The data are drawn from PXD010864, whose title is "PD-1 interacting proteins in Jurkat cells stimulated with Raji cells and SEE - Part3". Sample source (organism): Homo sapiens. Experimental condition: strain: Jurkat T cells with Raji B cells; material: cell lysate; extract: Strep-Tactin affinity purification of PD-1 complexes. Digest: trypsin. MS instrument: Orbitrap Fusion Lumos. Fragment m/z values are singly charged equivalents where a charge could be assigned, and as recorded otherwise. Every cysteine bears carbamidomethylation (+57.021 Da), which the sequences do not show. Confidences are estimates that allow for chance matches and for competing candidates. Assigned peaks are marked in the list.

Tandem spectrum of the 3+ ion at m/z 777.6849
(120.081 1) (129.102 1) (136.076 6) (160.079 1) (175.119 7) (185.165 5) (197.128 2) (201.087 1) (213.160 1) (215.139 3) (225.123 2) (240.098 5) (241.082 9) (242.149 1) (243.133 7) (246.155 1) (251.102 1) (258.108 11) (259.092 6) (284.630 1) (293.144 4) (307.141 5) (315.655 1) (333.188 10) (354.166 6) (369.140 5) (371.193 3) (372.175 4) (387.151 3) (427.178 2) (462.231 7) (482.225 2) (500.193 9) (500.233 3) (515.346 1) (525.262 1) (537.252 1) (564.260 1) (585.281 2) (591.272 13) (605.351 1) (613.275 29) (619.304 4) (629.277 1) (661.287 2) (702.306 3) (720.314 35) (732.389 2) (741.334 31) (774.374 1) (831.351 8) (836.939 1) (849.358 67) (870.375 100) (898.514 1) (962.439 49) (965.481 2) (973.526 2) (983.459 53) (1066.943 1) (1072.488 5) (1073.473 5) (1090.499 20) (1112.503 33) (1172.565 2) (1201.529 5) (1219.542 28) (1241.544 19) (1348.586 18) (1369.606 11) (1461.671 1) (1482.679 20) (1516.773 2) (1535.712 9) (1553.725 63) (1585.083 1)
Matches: not identified